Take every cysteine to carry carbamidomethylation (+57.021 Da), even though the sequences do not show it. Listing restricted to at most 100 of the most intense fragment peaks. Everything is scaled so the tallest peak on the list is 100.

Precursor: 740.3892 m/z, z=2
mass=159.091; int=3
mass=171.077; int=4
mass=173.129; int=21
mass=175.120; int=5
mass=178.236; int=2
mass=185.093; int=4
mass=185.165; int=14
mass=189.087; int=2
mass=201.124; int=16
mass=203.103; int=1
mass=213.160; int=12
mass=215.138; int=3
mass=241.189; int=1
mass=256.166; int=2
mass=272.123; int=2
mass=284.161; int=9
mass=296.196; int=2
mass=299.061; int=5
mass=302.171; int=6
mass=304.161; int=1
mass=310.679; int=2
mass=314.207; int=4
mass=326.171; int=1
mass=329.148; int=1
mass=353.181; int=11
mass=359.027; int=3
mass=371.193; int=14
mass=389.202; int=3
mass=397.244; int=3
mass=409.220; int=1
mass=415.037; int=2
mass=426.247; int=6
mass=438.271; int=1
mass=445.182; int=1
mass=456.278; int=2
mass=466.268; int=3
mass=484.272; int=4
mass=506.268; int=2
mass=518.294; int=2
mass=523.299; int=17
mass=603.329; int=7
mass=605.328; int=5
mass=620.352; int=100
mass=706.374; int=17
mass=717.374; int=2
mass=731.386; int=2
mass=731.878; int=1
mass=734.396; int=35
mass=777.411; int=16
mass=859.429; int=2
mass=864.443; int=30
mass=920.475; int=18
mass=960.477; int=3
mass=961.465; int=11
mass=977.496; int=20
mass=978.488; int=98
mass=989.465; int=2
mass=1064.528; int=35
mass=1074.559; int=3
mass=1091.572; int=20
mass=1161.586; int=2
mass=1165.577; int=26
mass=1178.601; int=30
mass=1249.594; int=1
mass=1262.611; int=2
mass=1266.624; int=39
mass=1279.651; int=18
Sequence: SLTSINSATSTLER (prob. 99%)
Modified residues: none
Precursor error: +4.2 ppm
Explained intensity: 46%
Neutral mass: 1478.764 Da
Stretches of unproven order: S1-L2, T11-L12
Marked peaks: 175.120: y1; 304.161: y2; 518.294: y4; 605.328: y5; 706.374: y6; 777.411: y7; 864.443: y8; 978.488: y9; 1091.572: y10; 1178.601: y11; 1279.651: y12; 201.124: b2; 302.171: b3; 389.202: b4; 960.477: y9-H2O; 961.465: y9-NH3; 1161.586: y11-NH3; 284.161: b3-H2O; 371.193: b4-H2O; 484.272: b5-H2O; 173.129: a2; 731.386: precursor-H2O^2; 731.878: precursor-NH3^2; 171.077: int. TS-H2O; 189.087: int. TS; 215.138: int. LT

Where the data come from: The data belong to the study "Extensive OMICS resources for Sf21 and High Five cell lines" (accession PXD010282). Organisms in this study: Spodoptera frugiperda and Trichoplusia ni. Enzyme used for proteolysis: trypsin. Where isotope peaks gave a fragment's charge, it was converted to its singly charged m/z.